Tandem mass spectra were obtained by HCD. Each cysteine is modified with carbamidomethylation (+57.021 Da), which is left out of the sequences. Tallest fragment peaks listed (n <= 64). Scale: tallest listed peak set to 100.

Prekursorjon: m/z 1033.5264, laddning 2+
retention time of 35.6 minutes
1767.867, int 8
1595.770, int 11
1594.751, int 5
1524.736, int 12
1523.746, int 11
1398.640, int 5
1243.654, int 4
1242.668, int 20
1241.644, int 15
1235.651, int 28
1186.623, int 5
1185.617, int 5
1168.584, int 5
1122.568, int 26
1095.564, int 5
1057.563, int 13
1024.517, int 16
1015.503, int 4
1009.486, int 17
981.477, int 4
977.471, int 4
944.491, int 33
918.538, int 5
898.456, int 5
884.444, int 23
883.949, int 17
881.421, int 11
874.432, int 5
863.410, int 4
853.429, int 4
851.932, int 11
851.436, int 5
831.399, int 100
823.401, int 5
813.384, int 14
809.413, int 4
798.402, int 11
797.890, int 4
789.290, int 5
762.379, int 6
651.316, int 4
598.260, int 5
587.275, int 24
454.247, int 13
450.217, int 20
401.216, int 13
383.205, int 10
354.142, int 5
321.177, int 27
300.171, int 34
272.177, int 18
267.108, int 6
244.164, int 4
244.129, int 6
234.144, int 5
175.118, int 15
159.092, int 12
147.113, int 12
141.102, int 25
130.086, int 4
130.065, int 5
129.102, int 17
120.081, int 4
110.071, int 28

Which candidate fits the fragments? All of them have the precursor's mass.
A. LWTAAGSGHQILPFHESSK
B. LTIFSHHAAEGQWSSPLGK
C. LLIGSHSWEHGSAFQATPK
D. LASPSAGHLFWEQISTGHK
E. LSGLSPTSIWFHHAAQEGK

A

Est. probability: 99%
Matched peaks: 110.07 (immonium H) | 120.08 (immonium F) | 129.10 (y1-H2O) | 130.09 (y1-NH3) | 147.11 (y1) | 159.09 (immonium W) | 234.14 (y2) | 244.13 (TAA internal) | 267.11 (HE internal) | 272.18 (a2) | 300.17 (b2) | 321.18 (y3) | 354.14 (HES internal) | 383.21 (b3-H2O) | 401.22 (b3) | 450.22 (y4) | 454.25 (b4-H2O) | 587.28 (y5) | 598.26 (PFHES internal) | 762.38 (y14²⁺) | 797.89 (y15²⁺) | 813.38 (y7-H2O) | 831.40 (y7) | 853.43 (a9) | 863.41 (b9-H2O) | 881.42 (b9) | 883.95 (y17²⁺) | 884.44 (y17²⁺ 13C) | 944.49 (y8) | 1009.49 (b10) | 1024.52 (prec-H2O²⁺) | 1057.56 (y9) | 1122.57 (b11) | 1168.58 (y10-NH3) | 1185.62 (y10) | 1186.62 (y10 13C) | 1235.65 (b12) | 1523.75 (y14)